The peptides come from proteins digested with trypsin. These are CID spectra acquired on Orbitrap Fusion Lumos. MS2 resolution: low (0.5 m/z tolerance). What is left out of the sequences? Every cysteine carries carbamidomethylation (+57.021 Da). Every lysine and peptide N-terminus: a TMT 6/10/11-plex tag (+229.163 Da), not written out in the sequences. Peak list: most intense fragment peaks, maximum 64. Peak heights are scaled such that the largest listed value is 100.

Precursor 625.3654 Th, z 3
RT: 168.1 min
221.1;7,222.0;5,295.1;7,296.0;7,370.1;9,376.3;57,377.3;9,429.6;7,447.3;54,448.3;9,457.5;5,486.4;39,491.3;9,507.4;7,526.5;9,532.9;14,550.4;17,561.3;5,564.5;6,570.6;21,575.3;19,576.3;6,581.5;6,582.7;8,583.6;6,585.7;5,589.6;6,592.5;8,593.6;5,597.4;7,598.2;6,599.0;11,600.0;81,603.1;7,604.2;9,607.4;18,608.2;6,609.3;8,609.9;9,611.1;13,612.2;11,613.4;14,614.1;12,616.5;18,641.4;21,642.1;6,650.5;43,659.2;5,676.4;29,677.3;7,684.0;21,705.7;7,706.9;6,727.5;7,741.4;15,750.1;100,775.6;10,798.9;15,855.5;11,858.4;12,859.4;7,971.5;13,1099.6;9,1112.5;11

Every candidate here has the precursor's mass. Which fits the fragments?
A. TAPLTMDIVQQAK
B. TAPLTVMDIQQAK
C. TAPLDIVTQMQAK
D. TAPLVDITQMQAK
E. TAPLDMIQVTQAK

E - TAPLDMIQVTQAK. Matched ions (b and y): 5 for A, 5 for B, 6 for C, 6 for D and 10 for E.

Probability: 0.99
Fragment ions:
y1	376.3
y1 isotope	377.3
y2	447.3
y2 isotope	448.3
b7++	486.4
b8++	550.4
y3	575.3
y3 isotope	576.3
b9++	600.0
b10-H2O++	641.4
b10++	650.5
y4	676.4
y4 isotope	677.3
b5	727.5
b12++	750.1
y5	775.6
b6	858.4
b6 isotope	859.4
b7	971.5
b8	1099.6